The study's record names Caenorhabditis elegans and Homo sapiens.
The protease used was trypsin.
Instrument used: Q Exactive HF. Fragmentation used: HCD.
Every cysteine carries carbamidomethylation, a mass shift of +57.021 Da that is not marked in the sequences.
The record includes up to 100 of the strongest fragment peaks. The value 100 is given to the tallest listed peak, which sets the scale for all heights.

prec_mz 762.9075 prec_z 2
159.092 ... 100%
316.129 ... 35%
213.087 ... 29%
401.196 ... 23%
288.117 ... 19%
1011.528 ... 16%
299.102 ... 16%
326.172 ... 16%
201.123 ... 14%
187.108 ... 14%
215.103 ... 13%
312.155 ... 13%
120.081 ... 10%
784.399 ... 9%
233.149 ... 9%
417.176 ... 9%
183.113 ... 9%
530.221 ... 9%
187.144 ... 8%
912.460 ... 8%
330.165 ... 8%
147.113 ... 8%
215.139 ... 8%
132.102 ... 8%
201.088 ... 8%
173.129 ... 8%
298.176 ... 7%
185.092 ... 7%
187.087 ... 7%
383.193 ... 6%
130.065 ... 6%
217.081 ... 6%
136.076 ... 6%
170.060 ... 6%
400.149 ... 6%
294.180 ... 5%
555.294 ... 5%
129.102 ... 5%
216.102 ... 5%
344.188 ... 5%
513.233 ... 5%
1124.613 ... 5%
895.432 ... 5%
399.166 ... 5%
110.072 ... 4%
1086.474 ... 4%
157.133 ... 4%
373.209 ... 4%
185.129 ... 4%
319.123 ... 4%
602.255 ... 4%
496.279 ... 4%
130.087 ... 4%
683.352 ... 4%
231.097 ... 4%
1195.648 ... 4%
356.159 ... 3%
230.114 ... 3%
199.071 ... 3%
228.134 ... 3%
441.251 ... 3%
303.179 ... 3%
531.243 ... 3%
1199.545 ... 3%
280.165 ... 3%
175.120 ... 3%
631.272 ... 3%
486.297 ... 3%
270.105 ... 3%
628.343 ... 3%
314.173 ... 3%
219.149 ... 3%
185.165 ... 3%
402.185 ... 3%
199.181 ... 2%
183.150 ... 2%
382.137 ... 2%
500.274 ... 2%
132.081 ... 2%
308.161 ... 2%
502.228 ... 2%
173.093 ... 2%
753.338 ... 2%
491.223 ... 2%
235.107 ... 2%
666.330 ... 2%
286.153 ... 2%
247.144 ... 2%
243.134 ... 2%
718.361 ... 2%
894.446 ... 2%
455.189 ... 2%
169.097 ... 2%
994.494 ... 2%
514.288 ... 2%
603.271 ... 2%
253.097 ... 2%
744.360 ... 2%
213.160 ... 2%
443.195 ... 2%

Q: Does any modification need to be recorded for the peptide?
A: No reportable modification.

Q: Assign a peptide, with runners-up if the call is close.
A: LSEAIVQTQNFFK
How sure: 99%

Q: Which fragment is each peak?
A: 120.081: immonium F; 129.102: y1-H2O; 130.087: y1-NH3; 147.113: y1; 173.129: a2; 183.113: b2-H2O; 201.123: b2; 288.117: int(SEA); 294.180: y2; 312.155: b3-H2O; 314.173: int(EAI); 330.165: b3; 383.193: b4-H2O; 441.251: y3; 491.223: int(TQNF); 496.279: b5-H2O; 514.288: b5; 555.294: y4; 666.330: y5-NH3; 683.352: y5; 784.399: y6; 894.446: y7-H2O; 895.432: y7-NH3; 912.460: y7; 994.494: y8-NH3; 1011.528: y8; 1124.613: y9; 1195.648: y10

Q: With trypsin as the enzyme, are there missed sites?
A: No site was missed.